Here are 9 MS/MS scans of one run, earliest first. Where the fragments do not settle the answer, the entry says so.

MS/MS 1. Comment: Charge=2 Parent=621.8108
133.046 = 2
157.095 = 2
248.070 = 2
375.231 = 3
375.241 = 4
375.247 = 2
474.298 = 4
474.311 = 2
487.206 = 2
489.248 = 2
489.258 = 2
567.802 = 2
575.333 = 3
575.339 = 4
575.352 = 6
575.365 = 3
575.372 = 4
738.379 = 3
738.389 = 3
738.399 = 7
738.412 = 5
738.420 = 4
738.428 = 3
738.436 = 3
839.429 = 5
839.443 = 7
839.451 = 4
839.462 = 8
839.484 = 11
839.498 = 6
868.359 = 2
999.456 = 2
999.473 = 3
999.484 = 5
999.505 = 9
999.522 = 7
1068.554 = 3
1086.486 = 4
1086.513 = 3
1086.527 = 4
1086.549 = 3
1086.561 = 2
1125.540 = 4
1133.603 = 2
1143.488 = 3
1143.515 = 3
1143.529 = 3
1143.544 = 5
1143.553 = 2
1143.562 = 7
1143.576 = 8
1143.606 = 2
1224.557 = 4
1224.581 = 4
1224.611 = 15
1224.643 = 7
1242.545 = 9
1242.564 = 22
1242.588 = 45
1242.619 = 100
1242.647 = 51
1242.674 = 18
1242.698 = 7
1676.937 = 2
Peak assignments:
| m/z | ion |
|---|---|
| 157.095 | b2 |
| 375.231 | y3 |
| 474.298 | y4 |
| 487.206 | b5-H2O |
| 575.352 | y5 |
| 738.412 | y6 |
| 839.462 | y7 |
| 999.484 | y8 |
| 1086.527 | y9 |
| 1125.540 | y10-H2O |
| 1143.544 | y10 |
Proposed peptides:
1) VGSC[+57.0215]TYTVSIR: probable, 90%
Calculated mass: 1241.6074 Da | Intensity explained: 10% | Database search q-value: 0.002 | Cleavage: one end was not made by the enzyme

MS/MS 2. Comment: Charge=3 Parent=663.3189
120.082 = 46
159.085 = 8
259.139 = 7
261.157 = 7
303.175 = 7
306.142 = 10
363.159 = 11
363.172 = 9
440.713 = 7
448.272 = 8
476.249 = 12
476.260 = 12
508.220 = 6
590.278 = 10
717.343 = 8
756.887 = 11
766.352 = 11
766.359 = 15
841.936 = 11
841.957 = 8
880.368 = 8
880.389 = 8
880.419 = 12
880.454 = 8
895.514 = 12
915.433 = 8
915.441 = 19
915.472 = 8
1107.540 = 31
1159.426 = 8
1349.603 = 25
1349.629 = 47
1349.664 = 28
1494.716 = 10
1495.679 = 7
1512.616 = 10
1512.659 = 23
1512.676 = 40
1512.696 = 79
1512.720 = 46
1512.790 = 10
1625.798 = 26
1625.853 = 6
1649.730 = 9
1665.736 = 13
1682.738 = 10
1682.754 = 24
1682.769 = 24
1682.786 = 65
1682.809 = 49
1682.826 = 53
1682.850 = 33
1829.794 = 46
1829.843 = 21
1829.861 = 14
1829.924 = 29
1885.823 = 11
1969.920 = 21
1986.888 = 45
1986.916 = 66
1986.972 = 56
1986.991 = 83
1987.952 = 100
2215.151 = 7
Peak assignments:
| m/z | ion |
|---|---|
| 120.082 | Imm-F |
| 303.175 | y2 |
| 306.142 | b3 |
| 363.172 | b4 |
| 440.713 | y7^2 |
| 476.249 | b5 |
| 766.359 | y6 |
| 880.389 | y7 |
| 915.441 | y15^2 |
| 1107.540 | y9 |
| 1349.629 | y11 |
| 1495.679 | y12-NH3 |
| 1512.696 | y12 |
| 1625.798 | y13 |
| 1682.809 | y14 |
| 1829.861 | y15 |
Proposed peptides:
1) TGFGLYNQNINPDHNQR: confident, 99%
Calculated mass: 1986.9296 Da | Intensity explained: 26% | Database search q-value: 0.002 | Cleavage: one end was not made by the enzyme

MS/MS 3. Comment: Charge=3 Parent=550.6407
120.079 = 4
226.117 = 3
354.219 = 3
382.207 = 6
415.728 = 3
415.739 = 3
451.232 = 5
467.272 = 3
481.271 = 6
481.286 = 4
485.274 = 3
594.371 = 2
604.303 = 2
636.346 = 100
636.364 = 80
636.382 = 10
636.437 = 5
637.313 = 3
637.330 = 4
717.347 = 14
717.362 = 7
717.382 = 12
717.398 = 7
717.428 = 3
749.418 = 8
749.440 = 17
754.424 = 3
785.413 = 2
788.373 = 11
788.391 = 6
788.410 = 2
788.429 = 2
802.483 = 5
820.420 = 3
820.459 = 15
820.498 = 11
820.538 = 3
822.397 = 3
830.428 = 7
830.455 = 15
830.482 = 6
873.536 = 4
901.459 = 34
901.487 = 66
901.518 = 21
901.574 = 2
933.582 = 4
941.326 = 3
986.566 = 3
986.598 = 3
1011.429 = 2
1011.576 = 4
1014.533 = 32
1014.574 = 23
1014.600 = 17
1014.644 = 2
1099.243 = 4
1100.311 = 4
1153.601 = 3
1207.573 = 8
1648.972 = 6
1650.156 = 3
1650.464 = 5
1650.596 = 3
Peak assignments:
| m/z | ion |
|---|---|
| 120.079 | Imm-F |
| 354.219 | y3 |
| 382.207 | PQGV internal |
| 415.728 | b7^2 |
| 467.272 | y9^2 |
| 636.346 | y6 |
| 717.362 | b6 |
| 749.440 | y7 |
| 820.459 | y8 |
| 830.455 | b7 |
| 901.487 | b8 |
| 1014.574 | b9 |
Proposed peptides:
1) FRQGDIIALPQGVVH: likely, 80%

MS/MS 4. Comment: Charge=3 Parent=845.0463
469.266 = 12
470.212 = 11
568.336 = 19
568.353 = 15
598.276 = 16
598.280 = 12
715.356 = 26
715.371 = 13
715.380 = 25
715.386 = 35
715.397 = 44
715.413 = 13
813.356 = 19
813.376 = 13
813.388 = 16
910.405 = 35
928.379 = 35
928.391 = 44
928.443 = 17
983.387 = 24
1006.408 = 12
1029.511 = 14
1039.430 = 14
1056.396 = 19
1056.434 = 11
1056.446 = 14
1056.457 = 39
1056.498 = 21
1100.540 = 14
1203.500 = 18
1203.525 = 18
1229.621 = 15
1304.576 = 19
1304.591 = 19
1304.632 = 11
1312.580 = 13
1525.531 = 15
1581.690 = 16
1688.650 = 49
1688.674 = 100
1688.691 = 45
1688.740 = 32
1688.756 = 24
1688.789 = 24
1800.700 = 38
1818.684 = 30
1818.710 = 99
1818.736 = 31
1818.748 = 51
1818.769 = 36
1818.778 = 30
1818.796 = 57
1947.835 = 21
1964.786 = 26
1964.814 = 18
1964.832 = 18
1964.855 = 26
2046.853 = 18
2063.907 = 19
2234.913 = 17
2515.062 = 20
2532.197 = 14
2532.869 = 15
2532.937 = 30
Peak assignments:
| m/z | ion |
|---|---|
| 470.212 | y3 |
| 568.353 | b6 |
| 598.276 | y4 |
| 715.380 | b7 |
| 813.356 | y6 |
| 928.391 | y7 |
| 983.387 | y16^2 |
| 1039.430 | y8-NH3 |
| 1056.446 | y8 |
| 1100.540 | b11 |
| 1203.525 | y9 |
| 1304.576 | y10 |
| 1312.580 | b13-H2O |
| 1818.748 | y15 |
| 2046.853 | b19-NH3 |
| 2063.907 | b19 |
Proposed peptides:
1) GIQGIVM[+15.9949]PGC[+57.0215]AETFQDSQQWQH: probable, 90%
Calculated mass: 2532.1162 Da | Intensity explained: 20% | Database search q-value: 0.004 | Cleavage: one end was not made by the enzyme

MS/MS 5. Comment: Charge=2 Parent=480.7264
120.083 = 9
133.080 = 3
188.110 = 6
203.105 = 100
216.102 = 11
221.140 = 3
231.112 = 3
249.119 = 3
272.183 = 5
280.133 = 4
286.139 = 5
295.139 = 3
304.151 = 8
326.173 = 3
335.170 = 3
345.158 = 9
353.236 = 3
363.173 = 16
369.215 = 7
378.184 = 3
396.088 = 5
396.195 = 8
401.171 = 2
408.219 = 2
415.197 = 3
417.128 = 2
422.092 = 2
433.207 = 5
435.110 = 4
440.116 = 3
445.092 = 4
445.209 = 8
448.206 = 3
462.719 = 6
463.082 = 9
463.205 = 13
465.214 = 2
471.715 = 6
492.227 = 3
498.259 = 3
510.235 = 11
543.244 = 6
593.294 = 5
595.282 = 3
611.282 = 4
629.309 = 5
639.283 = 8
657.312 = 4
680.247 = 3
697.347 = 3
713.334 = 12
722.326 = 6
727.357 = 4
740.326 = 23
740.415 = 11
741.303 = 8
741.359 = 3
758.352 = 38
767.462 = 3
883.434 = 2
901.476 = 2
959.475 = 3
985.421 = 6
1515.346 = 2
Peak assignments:
| m/z | ion |
|---|---|
| 120.083 | Imm-F |
| 203.105 | y2 |
| 216.102 | b2 |
| 286.139 | y3-H2O |
| 304.151 | y3 |
| 335.170 | a3 |
| 345.158 | b3-H2O |
| 363.173 | b3 |
| 378.184 | TFF-H2O internal |
| 396.195 | TFF internal |
| 433.207 | y4-H2O |
| 471.715 | precursor-H2O^2 |
| 492.227 | b4-H2O |
| 510.235 | b4 |
| 639.283 | b5-H2O |
| 657.312 | b5 |
| 727.357 | y6-H2O |
| 740.326 | b6-H2O |
| 758.352 | b6 |
Proposed peptides:
1) NTFFFTPS: probable, 95%
Calculated mass: 959.4389 Da | Intensity explained: 58% | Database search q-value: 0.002 | Cleavage: one end was not made by the enzyme

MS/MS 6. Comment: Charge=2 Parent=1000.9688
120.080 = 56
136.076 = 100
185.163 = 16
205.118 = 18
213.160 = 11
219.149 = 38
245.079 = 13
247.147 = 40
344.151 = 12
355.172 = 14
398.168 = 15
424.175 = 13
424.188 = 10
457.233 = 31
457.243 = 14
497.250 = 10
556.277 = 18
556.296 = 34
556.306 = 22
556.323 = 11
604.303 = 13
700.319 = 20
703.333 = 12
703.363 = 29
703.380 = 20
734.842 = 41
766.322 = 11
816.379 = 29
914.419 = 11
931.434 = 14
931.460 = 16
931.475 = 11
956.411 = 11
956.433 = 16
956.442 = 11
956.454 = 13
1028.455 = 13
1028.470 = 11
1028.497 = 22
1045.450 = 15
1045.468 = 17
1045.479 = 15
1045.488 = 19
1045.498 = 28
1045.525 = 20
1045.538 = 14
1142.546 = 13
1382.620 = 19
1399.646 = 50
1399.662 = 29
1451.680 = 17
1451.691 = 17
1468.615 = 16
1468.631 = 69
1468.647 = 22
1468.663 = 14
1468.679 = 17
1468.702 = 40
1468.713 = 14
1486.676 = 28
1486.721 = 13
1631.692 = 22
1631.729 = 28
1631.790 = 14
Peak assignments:
| m/z | ion |
|---|---|
| 120.080 | Imm-F |
| 136.076 | Imm-Y |
| 185.163 | a2 |
| 205.118 | y2 |
| 213.160 | b2 |
| 398.168 | SYF internal |
| 457.233 | b4 |
| 556.296 | b5 |
| 703.363 | b6 |
| 914.419 | b8-NH3 |
| 931.460 | b8 |
| 956.433 | y8 |
| 1028.470 | b9-NH3 |
| 1045.498 | b9 |
| 1142.546 | b10 |
| 1382.620 | b12-NH3 |
| 1399.646 | b12 |
| 1468.663 | b13-H2O |
| 1486.676 | b13 |
| 1631.729 | b14-H2O |
Proposed peptides:
1) LVDEVFNNNPQESYFVS: confident, 99%
Calculated mass: 1999.9163 Da | Intensity explained: 39% | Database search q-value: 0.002 | Cleavage: one end was not made by the enzyme

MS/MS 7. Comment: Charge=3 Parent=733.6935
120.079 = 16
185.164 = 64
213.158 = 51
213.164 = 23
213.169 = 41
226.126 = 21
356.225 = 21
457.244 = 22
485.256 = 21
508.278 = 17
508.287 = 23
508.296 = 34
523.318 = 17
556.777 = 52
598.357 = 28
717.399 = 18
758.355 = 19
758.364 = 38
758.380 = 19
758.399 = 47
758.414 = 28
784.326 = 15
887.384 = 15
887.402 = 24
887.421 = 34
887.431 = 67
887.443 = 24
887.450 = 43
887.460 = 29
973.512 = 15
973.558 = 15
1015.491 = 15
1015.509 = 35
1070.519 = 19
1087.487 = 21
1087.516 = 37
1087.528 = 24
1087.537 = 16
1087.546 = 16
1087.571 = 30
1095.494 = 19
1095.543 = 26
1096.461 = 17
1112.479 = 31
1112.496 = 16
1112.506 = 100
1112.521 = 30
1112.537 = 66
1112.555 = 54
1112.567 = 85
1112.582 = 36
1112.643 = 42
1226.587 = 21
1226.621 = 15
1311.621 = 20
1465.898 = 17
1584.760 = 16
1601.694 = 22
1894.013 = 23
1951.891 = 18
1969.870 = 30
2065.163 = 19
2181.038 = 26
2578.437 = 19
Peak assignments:
| m/z | ion |
|---|---|
| 120.079 | Imm-F |
| 356.225 | b3 |
| 485.256 | b4 |
| 508.287 | y4 |
| 556.777 | y9^2 |
| 758.380 | y6 |
| 887.421 | y7 |
| 973.512 | b8 |
| 1015.491 | y8 |
| 1070.519 | b9-NH3 |
| 1087.546 | b9 |
| 1095.494 | y9-NH3 |
| 1112.537 | y9 |
| 1226.587 | y10 |
Proposed peptides:
1) [+28.0313]-LVDEIFNNNPQESYFVSR: possible, 40%

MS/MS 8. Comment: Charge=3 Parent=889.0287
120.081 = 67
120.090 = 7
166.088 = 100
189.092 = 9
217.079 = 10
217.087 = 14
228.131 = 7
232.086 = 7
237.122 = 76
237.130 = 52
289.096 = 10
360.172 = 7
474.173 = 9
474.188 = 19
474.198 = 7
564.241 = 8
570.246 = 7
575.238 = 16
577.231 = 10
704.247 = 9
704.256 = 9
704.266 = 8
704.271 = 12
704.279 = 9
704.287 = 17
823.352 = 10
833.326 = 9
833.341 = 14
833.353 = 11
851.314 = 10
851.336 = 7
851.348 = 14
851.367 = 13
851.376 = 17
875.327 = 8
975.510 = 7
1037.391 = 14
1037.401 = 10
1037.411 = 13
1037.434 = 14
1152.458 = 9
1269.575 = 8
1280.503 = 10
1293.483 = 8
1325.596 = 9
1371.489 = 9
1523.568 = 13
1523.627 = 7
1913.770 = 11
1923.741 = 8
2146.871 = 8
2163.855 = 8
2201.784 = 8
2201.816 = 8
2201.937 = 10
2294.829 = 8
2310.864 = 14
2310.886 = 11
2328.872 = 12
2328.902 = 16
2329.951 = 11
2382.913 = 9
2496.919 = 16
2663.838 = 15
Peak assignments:
| m/z | ion |
|---|---|
| 120.081 | Imm-F |
| 166.088 | y1 |
| 217.079 | b2 |
| 237.122 | y2 |
| 289.096 | QC[+57.0215] internal |
| 474.188 | b5 |
| 564.241 | TEFW internal |
| 575.238 | b6 |
| 704.271 | b7 |
| 833.326 | b8-H2O |
| 851.336 | b8 |
| 1037.411 | b9 |
| 1152.458 | b10 |
| 1280.503 | b11 |
| 1523.568 | b13 |
| 1913.770 | b16 |
| 2201.816 | b18 |
Proposed peptides:
1) SEAGETEFWDQNEDQFQC[+57.0215]AGVAF: confident, 99%
Calculated mass: 2664.0711 Da | Intensity explained: 43% | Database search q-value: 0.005 | Cleavage: one end was not made by the enzyme

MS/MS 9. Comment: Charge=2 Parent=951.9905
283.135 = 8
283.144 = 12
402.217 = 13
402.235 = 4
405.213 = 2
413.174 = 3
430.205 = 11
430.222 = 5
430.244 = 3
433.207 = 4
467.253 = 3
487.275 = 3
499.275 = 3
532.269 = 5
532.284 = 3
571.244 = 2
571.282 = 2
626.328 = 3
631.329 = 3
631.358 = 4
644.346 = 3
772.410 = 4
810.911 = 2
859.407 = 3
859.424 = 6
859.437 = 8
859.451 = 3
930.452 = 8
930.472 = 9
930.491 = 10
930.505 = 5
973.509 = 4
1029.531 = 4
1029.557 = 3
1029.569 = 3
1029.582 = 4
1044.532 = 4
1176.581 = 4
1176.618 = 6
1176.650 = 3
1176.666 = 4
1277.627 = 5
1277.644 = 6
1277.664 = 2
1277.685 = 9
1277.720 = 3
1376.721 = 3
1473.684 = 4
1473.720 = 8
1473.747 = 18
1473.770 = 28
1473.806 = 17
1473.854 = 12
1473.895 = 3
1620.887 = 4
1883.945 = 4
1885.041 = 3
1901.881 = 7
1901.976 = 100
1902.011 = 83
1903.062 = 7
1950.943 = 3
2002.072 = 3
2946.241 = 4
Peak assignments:
| m/z | ion |
|---|---|
| 283.144 | b3 |
| 413.174 | b4-NH3 |
| 430.205 | b4 |
| 626.328 | b6 |
| 644.346 | y5 |
| 772.410 | y6 |
| 859.437 | y7 |
| 930.472 | y8 |
| 973.509 | b9 |
| 1029.531 | y9 |
| 1044.532 | b10 |
| 1176.618 | y10 |
| 1277.664 | y11 |
| 1376.721 | y12 |
| 1473.770 | y13 |
Proposed peptides:
1) PANFPVTFVASQNQNLR: confident, 99%
Calculated mass: 1901.9748 Da | Intensity explained: 19% | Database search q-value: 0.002 | Cleavage: one end was not made by the enzyme

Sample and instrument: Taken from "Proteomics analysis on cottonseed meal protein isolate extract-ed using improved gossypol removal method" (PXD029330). The sample derives from Gossypium hirsutum. Experimental condition: material: cottonseed meal protein isolate; treatment: gossypol removal (phosphoric acid in ethanol). Protease for the digest: trypsin. Run on TripleTOF 6600.